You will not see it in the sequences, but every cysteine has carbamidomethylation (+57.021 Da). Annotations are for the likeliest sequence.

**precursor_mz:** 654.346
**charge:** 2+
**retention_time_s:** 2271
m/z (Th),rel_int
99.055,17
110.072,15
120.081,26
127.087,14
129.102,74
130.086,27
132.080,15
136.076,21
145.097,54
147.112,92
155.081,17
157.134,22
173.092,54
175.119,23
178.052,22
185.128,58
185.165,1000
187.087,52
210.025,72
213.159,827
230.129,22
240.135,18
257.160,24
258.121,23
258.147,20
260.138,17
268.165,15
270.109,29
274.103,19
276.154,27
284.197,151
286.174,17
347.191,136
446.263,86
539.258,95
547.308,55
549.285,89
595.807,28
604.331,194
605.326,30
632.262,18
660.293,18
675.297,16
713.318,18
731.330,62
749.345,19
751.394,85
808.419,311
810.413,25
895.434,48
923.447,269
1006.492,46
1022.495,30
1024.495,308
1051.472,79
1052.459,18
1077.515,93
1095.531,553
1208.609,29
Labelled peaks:
185.165: a2
213.159: b2
1095.531: y11
808.419: y8
1024.495: y10
923.447: y9
604.331: y6
284.197: b3
347.191: y3
539.258: y11-H2O++
1077.515: y11-H2O
147.112: y1
446.263: y4
751.394: y7
129.102: y1-H2O
185.128: LA internal
547.308: y5
173.092: AT internal
145.097: AT-CO internal
1006.492: y10-H2O
1208.609: y12
595.807: y12-H2O++
276.154: y2
130.086: y1-NH3
120.081: imm(F)
157.134: LA-CO internal
258.147: y2-H2O
274.103: TDG internal
155.081: AT-H2O internal
286.174: LAT internal
268.165: LAT-H2O internal
Suggested sequence: VLATDGFGTVAEK - 0.99
Mods: none; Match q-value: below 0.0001; Protein: Peptide hydrolase (RAM_45445, A0A9R0P799); Protein's organism: Amycolatopsis mediterranei; Measured neutral mass: 1306.677 Da; Order not fixed by the main ion series: none

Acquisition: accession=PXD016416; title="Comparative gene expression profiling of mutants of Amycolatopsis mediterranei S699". Organism(s): Amycolatopsis mediterranei S699. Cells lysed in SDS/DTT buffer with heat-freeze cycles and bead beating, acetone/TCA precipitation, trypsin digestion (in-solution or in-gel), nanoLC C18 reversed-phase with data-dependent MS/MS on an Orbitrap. The protease used was trypsin. MS instrument: Q Exactive.